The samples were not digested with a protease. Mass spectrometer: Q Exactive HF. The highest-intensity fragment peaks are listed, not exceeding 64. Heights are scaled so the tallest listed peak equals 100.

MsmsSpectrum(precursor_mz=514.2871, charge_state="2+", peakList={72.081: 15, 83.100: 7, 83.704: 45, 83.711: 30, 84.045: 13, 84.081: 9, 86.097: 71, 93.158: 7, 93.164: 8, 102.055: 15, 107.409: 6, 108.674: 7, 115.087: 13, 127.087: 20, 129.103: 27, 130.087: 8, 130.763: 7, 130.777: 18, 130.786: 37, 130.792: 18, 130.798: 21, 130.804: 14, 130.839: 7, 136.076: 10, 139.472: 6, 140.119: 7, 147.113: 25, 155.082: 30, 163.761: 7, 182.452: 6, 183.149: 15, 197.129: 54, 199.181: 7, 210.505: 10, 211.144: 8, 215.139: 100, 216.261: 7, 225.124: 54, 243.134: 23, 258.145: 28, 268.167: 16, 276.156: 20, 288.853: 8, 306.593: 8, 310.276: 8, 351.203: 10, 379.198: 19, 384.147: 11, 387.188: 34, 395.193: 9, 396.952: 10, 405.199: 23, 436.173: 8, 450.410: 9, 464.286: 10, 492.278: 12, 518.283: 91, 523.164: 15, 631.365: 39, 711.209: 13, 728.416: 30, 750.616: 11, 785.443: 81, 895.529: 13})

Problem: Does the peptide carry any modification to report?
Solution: None.

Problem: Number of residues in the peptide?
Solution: Number of residues: 9.

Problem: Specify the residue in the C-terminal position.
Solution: That is lysine (K).

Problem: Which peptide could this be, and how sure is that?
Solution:
* ELGPLLEEK, confident

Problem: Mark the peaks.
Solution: 84.045 imm. E-H2O | 84.081 imm. K-NH3 | 86.097 imm. L/I | 102.055 a1 | 127.087 int GP-CO | 129.103 y1-H2O | 130.087 y1-NH3 | 147.113 y1 | 155.082 int GP | 183.149 int PL-CO | 211.144 int PL | 215.139 a2 | 225.124 b2-H2O | 243.134 b2 | 258.145 y2-H2O | 268.167 int LGP | 276.156 y2 | 379.198 b4-H2O | 387.188 y3-H2O | 405.199 y3 | 492.278 b5-H2O | 518.283 y4 | 631.365 y5 | 728.416 y6 | 785.443 y7

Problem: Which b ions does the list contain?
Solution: b2.

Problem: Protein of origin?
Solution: Adiponectin receptor protein 1 (ADIPOR1, Q96A54), residues 29 to 37.

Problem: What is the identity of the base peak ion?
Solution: m/z 215.139 is due to a2, that is, the first 2 residues (EL), charge 1+, minus CO.